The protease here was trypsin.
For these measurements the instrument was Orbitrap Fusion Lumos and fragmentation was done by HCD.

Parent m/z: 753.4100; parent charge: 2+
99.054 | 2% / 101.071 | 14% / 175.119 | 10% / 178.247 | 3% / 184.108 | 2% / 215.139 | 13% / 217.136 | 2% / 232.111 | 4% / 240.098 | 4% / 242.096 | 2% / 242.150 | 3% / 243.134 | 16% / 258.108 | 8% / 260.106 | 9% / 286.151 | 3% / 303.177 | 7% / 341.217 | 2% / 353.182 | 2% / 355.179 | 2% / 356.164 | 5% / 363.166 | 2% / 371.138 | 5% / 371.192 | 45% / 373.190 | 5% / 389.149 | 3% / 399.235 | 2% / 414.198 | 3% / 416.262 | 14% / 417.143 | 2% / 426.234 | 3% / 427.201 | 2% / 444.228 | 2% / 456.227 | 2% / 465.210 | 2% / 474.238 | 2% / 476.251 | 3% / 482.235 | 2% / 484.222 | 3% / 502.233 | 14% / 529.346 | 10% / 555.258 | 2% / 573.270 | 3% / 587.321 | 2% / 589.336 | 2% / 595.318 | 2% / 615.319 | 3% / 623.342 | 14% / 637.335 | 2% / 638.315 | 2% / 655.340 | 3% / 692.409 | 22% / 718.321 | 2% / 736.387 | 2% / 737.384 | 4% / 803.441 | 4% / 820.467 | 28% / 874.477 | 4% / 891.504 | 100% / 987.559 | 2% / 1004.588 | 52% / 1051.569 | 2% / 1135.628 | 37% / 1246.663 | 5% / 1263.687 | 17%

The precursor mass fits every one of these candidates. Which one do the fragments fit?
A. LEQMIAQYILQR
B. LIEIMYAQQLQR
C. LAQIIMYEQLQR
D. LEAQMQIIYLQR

A = LEQMIAQYILQR. For the b and y ions, the match counts are 14 for A, 3 for B, 3 for C and 7 for D.

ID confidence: very strong, 99%
Ions assigned:
ion	m/z
imm(Q)	101.071
y1	175.119
a2	215.139
int(QM-28)	232.111
int(EQ-18)	240.098
int(LQ)	242.150
b2	243.134
int(EQ)	258.108
int(QM)	260.106
y2-17	286.151
y2	303.177
b3-18	353.182
int(AQY)	363.166
int(EQM-18)	371.138
b3	371.192
int(QMI)	373.190
int(EQM)	389.149
y3-17	399.235
y3	416.262
int(QMIA)	444.228
a4	474.238
int(IAQY)	476.251
b4-18	484.222
b4	502.233
y4	529.346
a5	587.321
b5	615.319
y5	692.409
y6-17	803.441
y6	820.467
y7-17	874.477
y7	891.504
y8-17	987.559
y8	1004.588
y9	1135.628
y10-17	1246.663
y10	1263.687